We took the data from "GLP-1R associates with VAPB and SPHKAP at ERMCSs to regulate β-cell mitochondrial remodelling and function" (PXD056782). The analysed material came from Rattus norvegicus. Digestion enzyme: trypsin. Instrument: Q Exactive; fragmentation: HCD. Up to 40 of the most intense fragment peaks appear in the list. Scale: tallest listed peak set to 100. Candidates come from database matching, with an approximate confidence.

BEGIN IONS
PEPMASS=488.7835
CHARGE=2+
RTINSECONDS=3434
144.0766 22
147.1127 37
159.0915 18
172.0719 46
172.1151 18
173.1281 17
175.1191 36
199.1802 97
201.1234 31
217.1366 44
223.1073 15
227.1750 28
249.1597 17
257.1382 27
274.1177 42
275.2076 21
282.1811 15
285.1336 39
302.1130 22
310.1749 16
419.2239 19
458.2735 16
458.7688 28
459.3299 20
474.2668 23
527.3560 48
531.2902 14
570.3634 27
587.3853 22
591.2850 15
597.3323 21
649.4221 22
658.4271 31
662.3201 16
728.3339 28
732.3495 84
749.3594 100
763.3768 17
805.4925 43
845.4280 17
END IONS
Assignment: (+43.01)-QFAQALKK, strong
Elemental formula: C44H73N13O12 | Bonds covered: 6 of 7 | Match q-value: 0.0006 | Observed mass: 975.552 Da | Residues the ladder does not order: A5-L6
Fragment assignments: a1 144.0766, y1 147.1127, b1 172.0719, y2 275.2076, b2-NH3 302.1130, y4 459.3299, y5-NH3 570.3634, y5 587.3853, y6 658.4271, y7 805.4925